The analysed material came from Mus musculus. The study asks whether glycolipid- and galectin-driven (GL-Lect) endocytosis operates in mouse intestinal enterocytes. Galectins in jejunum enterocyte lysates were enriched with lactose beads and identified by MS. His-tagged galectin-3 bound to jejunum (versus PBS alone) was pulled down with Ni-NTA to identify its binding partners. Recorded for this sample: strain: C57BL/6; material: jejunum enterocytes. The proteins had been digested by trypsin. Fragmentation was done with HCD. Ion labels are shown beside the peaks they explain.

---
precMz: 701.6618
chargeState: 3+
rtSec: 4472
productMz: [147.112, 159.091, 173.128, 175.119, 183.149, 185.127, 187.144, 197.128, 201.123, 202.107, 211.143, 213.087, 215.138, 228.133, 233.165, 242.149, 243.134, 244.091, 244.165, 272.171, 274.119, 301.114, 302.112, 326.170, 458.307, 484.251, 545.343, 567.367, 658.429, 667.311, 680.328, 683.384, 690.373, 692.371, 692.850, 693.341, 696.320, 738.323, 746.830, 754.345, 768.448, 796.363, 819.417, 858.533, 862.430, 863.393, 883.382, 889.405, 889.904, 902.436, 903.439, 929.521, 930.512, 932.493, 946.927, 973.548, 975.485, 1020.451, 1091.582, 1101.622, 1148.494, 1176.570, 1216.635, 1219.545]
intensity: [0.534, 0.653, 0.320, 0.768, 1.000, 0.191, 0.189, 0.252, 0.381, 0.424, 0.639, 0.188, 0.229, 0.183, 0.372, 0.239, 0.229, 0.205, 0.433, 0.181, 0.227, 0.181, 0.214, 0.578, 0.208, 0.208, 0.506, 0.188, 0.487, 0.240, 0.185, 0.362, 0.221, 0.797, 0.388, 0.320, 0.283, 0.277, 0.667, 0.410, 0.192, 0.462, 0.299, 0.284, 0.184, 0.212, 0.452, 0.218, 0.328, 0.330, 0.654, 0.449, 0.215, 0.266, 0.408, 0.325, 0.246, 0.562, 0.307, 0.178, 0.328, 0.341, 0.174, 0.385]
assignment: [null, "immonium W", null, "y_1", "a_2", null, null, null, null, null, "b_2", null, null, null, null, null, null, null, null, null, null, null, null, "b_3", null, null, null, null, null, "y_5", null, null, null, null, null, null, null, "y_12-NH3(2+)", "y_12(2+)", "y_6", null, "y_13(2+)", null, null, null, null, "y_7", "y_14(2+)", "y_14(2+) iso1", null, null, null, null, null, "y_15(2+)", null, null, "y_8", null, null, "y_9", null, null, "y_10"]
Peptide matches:
* (+26)-LADWVC(cam)LAQHESNYNTR: moderate
Observed mass: 2101.964 Da